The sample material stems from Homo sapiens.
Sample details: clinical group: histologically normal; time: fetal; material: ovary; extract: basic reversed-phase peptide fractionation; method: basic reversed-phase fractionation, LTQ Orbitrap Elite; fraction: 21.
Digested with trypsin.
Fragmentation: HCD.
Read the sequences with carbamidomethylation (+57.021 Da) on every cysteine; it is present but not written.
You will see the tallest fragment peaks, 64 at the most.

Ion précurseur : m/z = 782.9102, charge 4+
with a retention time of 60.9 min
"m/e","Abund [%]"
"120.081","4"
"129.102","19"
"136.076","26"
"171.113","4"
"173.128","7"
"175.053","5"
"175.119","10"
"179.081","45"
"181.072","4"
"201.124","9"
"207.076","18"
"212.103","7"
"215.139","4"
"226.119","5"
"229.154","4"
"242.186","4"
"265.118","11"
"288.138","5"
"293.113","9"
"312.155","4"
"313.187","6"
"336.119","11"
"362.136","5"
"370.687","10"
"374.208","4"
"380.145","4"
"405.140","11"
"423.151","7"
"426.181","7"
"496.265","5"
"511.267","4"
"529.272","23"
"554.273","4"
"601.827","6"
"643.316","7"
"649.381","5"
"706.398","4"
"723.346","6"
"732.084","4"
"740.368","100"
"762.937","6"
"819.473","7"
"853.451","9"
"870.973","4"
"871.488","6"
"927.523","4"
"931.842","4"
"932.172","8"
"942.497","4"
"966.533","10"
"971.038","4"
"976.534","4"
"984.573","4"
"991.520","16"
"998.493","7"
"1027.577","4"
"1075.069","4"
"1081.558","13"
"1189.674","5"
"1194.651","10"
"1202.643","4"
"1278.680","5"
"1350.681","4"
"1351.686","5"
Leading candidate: (+43.01)-YESLTDPSKLDSGKELKIDIIPNPQER
Probability correct: 99%
Mods: carbamylation on the N-terminus; Precursor error: +2.5 ppm; Intensity explained: 65%; Cleavages seen: 13 of 26; Measured neutral mass: 3127.612 Da; Residues whose order the peaks leave open: L4-L10, D11-K17, P24-Q25
Fragment matches:
- 175.119: y_1
- 529.272: y_4
- 643.316: y_5
- 740.368: y_6
- 370.687: y_6^2
- 853.451: y_7
- 966.533: y_8
- 1081.558: y_9
- 1194.651: y_10
- 976.534: y_17^2
- 931.842: y_25^3
- 207.076: b_1
- 336.119: b_2
- 423.151: b_3
- 942.497: b_25^3
- 511.267: y_4-H2O
- 723.346: y_6-NH3
- 405.140: b_3-H2O
- 179.081: a_1
- 173.128: internal SL-CO
- 201.124: internal SL
- 212.103: internal PN
- 215.139: internal LT
- 226.119: internal PQ
- 242.186: internal KL
- 313.187: internal PSK
- 136.076: imm Y
- 932.172: y_25^3 isotope